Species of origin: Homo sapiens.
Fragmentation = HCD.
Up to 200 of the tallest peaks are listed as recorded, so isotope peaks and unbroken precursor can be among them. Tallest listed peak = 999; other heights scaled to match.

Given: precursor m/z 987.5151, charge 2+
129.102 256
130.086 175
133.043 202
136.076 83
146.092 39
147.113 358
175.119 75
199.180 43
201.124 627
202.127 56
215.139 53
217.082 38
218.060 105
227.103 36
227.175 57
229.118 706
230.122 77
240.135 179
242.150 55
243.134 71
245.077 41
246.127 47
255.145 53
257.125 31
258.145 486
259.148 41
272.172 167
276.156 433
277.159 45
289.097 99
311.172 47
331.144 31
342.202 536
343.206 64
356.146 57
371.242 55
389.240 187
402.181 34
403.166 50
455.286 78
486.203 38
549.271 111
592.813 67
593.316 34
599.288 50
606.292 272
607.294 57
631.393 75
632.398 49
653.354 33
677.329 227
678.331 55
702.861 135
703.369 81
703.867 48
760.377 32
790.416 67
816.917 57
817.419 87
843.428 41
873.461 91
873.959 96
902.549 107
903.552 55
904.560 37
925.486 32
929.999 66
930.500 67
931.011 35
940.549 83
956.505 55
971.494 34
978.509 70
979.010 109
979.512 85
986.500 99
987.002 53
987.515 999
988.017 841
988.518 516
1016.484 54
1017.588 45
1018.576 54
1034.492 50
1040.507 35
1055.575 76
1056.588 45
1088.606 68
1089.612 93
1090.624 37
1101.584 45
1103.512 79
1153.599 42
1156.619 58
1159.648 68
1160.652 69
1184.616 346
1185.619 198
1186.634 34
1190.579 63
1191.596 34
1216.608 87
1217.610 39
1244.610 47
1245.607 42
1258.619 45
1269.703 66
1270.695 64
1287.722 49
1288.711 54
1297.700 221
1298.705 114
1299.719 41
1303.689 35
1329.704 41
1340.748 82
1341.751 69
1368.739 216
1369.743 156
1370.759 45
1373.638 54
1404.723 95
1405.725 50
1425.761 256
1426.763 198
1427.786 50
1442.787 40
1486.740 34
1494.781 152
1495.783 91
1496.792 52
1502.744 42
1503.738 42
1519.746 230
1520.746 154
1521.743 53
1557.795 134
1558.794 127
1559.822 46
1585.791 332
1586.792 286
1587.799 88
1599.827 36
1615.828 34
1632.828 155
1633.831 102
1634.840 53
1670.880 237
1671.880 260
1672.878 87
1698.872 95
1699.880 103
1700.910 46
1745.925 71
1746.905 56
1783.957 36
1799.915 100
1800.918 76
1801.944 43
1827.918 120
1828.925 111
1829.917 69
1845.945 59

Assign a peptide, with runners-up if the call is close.
DILLDTIRDEIAGC[Carbamidomethyl]IEK (high)

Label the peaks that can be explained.
147.113 y_1 +K, 276.156 y_2 +E, 389.240 y_3 +I, 549.271 y_4 +C[Carbamidomethyl], 606.292 y_5 +G, 677.329 y_6 +A, 790.416 y_7 +I, 1034.492 y_9 +DE, 1190.579 y_10 +R, 1404.723 y_12 +TI, 702.861 y_12^2, 1519.746 y_13 +D, 760.377 y_13^2, 1632.828 y_14 +L, 816.917 y_14^2, 1745.925 y_15 +L, 873.461 y_15^2, 929.999 y_16^2 +I, 229.118 b_2 +DI, 342.202 b_3 +L, 455.286 b_4 +L, 940.549 b_8, 1055.575 b_9 +D, 1184.616 b_10 +E, 592.813 b_10^2, 1297.700 b_11 +I, 1368.739 b_12 +A, 1425.761 b_13 +G, 1585.791 b_14 +C[Carbamidomethyl], 1698.872 b_15 +I, 1827.918 b_16 +E, 129.102 y_1-18, 130.086 y_1-17, 258.145 y_2-18, 653.354 b_6-18, 201.124 a_2, 1156.619 a_10, 1269.703 a_11, 1340.748 a_12, 1557.795 a_14, 1670.880 a_15, 1799.915 a_16, 978.509 precursor-18^2, 979.010 precursor-17^2, 987.515 precursor^2, 199.180 IL-28 internal, 215.139 TI internal, 217.082 DT internal, 218.060 GC[Carbamidomethyl] internal, 227.175 IL internal, 242.150 IAG internal, 243.134 EI internal, 245.077 DE internal, 289.097 AGC[Carbamidomethyl] internal, 331.144 GC[Carbamidomethyl]I internal, 371.242 TIR internal, 402.181 IAGC[Carbamidomethyl] internal, 403.166 C[Carbamidomethyl]IE internal, 133.043 C(cam) immonium, 202.127 a_2 iso1, 230.122 b_2 iso1, 259.148 y_2-18 iso1, 277.159 y_2 iso1, 343.206 b_3 iso1, 593.316 b_10^2 iso1, 607.294 y_5 iso1, 678.331 y_6 iso1, 703.369 y_12^2 iso1, 703.867 y_12^2 iso2, 817.419 y_14^2 iso1, 873.959 y_15^2 iso1, 930.500 y_16^2 iso1, 979.512 precursor-17^2 iso1, 988.017 precursor^2 iso1, 988.518 precursor^2 iso2, 1056.588 b_9 iso1, 1185.619 b_10 iso1, 1298.705 b_11 iso1, 1299.719 b_11 iso2, 1341.751 a_12 iso1, 1369.743 b_12 iso1, 1405.725 y_12 iso1, 1426.763 b_13 iso1, 1520.746 y_13 iso1, 1521.743 y_13 iso2, 1558.794 a_14 iso1, 1586.792 b_14 iso1, 1587.799 b_14 iso2, 1633.831 y_14 iso1, 1634.840 y_14 iso2, 1671.880 a_15 iso1, 1672.878 a_15 iso2, 1699.880 b_15 iso1, 1800.918 a_16 iso1, 1828.925 b_16 iso1, 1829.917 b_16 iso2

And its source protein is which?
26S proteasome non-ATPase regulatory subunit 8 (PSMD8, P48556), residues 261 to 277.

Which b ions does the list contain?
b2, b3, b4, b8, b9, b10, b11, b12, b13, b14, b15 and b16.

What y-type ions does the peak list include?
y1, y2, y3, y4, y5, y6, y7, y9, y10, y12, y13, y14, y15 and y16.